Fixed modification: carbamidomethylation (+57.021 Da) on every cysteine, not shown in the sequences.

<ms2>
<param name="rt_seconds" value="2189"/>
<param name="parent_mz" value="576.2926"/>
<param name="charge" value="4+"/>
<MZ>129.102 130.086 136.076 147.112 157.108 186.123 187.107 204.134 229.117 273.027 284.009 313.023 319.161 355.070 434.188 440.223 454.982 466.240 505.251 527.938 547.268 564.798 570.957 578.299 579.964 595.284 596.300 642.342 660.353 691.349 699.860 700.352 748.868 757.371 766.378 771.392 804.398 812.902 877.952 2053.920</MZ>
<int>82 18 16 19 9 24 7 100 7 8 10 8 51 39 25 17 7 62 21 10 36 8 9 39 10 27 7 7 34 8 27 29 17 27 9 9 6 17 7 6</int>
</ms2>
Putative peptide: RPPDEQRLYKDDQLLDDGK at M+1
Assignment confidence: very likely
Chemical formula: C98H157N29O35
Bond coverage: 13 of 18
Source protein: Elongin-B (ELOB, Q15370)
Residues: 37-55
Species: Homo sapiens
Neutral mass: 2301.141 Da (M+1 peak)
Residues whose order the peaks leave open: R1-D4, Q6-R7, L8-Y9
Fragment assignments: 204.13 y2, 129.10 y1-H2O, 466.24 b4, 319.16 y3, 578.30 b9++, 547.27 y5, 660.35 y6, 757.37 b12++, 595.28 b5, 699.86 b11++, 434.19 y4, 186.12 y2-H2O, 505.25 b12+++, 147.11 y1, 130.09 y1-NH3, 440.22 b7++, 136.08 immonium Y, 771.39 y7-NH3, 691.35 b11-NH3++, 229.12 internal LD, 642.34 b10++, 877.95 b14++, 187.11 y2-NH3

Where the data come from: Material from Homo sapiens was analysed. Digestion enzyme: trypsin. Frag. method: HCD.